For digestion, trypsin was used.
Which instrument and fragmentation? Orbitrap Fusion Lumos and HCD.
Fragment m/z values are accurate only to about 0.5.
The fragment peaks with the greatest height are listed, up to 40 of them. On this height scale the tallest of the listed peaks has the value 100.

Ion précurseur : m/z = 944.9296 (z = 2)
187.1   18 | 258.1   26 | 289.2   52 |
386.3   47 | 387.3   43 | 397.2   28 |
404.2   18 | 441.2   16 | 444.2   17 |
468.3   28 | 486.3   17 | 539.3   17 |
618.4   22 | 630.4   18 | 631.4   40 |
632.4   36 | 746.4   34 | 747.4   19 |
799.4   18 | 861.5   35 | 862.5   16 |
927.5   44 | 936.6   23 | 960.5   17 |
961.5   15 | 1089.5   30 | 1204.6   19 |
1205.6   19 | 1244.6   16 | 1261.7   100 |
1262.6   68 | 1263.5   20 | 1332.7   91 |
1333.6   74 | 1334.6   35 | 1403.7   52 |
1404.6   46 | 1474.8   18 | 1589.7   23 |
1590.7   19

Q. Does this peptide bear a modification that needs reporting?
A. No modifications to list.

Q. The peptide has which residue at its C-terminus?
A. Arginine, i.e. R.

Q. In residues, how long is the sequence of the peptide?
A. Length: 18 residues.

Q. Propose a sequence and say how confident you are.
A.
1. EGIDAAAGDEVDQTIDNR [confident, 99%]

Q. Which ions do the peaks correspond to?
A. 289.2 y2, 404.2 y3, 618.4 y5, 746.4 y6, 861.5 y7, 960.5 y8, 1089.5 y9, 1204.6 y10, 1261.7 y11, 631.4 y11(2+), 1332.7 y12, 1403.7 y13, 1474.8 y14, 1589.7 y15, 187.1 b2, 486.3 b5, 386.3 y3-H2O, 1244.6 y11-NH3, 397.2 b4-H2O, 468.3 b5-H2O, 539.3 b6-H2O, 747.4 y6 13C, 862.5 y7 13C, 1262.6 y11 13C, 1333.6 y12 13C, 1404.6 y13 13C, 1590.7 y15 13C

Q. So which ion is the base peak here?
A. The ion at m/z 1261.7 is y11, corresponding to the last 11 residues (GDEVDQTIDNR), charge 1+.